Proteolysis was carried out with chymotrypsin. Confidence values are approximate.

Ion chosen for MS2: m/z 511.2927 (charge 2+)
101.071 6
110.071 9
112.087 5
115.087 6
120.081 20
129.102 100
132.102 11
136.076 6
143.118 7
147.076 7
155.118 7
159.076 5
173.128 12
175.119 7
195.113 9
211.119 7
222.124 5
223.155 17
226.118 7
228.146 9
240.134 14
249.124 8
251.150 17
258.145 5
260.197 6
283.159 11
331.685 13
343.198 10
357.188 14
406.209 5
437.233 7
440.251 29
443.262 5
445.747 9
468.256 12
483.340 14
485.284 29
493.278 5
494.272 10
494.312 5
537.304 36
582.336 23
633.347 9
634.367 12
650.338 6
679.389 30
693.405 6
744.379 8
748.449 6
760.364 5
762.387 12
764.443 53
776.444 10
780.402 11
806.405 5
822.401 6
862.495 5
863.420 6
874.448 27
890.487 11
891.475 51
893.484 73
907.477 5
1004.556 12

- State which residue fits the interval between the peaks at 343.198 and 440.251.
  Gap: 97.053 | Match: proline (P) | Residue mass: 97.053

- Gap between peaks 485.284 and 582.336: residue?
  The two peaks differ by 97.052; this matches proline (P), residue mass 97.053.

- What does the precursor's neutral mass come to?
  1020.571 Da, i.e. (m/z − 1.00728) × 2.

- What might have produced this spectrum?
  KEARPPPNL (confident)

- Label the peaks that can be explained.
  y8 (893.484); y7 (764.443); y5 (537.304); b6 (679.389); b4 (485.284); y4 (440.251); b5 (582.336); internal EAR (357.188); b2-H2O (240.134); b6-NH3++ (331.685); b4-NH3 (468.256); y1 (132.102); b5-NH3++ (283.159); b8 (890.487); y3 (343.198); b7 (776.444); internal PP (195.113); internal AR (228.146); b8++ (445.747); b8-NH3++ (437.233); y6 (693.405); a7 (748.449); internal PPPN (406.209); b2 (258.145); Imm-R-NH3 (112.087); a8 (862.495)

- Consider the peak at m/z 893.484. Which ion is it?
  It is y8 at m/z 893.484: the last 8 residues (EARPPPNL), charge 1+.

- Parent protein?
  Carboxylesterase type B domain-containing protein (cest-25, Q9BL43), residues 542 to 550.